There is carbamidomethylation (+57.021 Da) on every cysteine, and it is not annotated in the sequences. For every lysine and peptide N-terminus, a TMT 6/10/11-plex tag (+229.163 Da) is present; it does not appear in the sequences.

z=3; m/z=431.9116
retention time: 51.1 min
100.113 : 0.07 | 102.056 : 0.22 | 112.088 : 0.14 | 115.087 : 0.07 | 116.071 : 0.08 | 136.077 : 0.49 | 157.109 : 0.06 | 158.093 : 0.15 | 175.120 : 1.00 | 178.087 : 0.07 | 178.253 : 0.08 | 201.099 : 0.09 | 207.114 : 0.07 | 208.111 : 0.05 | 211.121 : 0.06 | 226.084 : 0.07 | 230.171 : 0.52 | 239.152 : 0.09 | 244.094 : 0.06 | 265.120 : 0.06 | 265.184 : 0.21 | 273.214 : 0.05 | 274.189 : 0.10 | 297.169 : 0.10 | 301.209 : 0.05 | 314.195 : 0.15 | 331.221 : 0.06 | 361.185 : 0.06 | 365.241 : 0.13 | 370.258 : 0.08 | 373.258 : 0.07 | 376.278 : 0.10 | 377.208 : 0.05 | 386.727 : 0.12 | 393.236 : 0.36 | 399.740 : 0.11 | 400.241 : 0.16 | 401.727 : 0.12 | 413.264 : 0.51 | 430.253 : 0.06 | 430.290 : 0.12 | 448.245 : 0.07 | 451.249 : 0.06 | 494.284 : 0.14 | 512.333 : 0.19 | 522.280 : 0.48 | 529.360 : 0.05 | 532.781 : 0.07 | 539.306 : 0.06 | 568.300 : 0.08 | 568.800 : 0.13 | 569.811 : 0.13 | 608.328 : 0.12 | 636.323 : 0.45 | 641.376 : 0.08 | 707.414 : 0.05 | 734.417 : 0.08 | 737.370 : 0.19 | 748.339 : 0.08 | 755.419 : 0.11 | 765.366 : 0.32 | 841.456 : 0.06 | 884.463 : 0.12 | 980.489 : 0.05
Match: YENEVVRR
Estimated confidence: almost certain
Mass error: +6.9 ppm | Explained intensity: 72% | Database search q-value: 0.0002 | Organism: Desulfitobacterium hafniense | Measured neutral mass: 1292.713 Da | Residues the ladder does not order: none
Identified fragments: 175.120 -> y1, 230.171 -> cleaved tag, 413.264 -> y3-NH3, 136.077 -> immonium Y, 522.280 -> b2, 636.323 -> b3, 393.236 -> b1, 765.366 -> b4, 102.056 -> immonium E, 265.184 -> y4++, 512.333 -> y4-NH3, 737.370 -> a4, 314.195 -> y2-NH3, 158.093 -> y1-NH3, 494.284 -> a2, 112.088 -> immonium R-NH3, 365.241 -> a1, 608.328 -> a3, 884.463 -> y7-NH3, 386.727 -> y6++, 430.290 -> y3, 755.419 -> y6-NH3, 748.339 -> b4-NH3, 641.376 -> y5-NH3, 226.084 -> EN-H2O internal, 451.249 -> y7++, 331.221 -> y2, 157.109 -> y1-H2O, 244.094 -> EN internal, 529.360 -> y4

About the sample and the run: Taxonomy: Desulfitobacterium hafniense DCB-2. Recorded for this sample: strain: DCB-2; material: cells; extract: OFF-Gel peptide fraction; fraction: 07. Protease: trypsin. Instrument = Orbitrap Fusion Lumos; fragmentation = HCD.